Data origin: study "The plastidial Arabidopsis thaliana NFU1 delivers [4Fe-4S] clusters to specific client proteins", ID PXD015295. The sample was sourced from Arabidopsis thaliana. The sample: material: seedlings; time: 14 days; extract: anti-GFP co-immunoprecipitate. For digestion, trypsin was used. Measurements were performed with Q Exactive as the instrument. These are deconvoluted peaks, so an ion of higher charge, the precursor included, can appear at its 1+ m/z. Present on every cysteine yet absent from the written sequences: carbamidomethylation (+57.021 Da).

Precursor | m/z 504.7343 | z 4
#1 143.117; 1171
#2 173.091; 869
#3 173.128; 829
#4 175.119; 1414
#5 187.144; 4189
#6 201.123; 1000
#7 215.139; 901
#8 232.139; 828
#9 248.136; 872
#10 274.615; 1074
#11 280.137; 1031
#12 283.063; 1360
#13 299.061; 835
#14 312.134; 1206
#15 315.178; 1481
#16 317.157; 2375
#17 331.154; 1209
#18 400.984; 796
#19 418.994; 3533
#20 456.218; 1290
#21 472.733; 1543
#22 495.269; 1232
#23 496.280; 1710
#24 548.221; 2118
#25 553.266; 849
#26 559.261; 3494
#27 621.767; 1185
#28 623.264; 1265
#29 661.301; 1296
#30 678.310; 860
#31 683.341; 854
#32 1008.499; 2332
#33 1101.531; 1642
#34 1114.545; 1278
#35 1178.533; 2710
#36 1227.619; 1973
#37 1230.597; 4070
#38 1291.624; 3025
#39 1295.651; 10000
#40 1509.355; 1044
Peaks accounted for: 175.119: y1 | 232.139: y2 | 623.264: y5 | 312.134: y5 2+ | 621.767: y10 2+ | 678.310: y11 2+ | 548.221: b5 | 274.615: b5 2+ | 661.301: b6 | 331.154: b6 2+ | 1230.597: b11 | 315.178: y3-CH4SO | 559.261: y5-CH4SO | 280.137: y5-CH4SO 2+ | 1178.533: y10-CH4SO
Match: GTHHDIIGRDQYPM[Oxidation]M[Oxidation]GR (confidence 90%)
Elemental formula: C83H130N28O27S2
Theoretical neutral mass: 2014.9102 Da
Matched intensity: 35%
Neutral mass: 2014.908 Da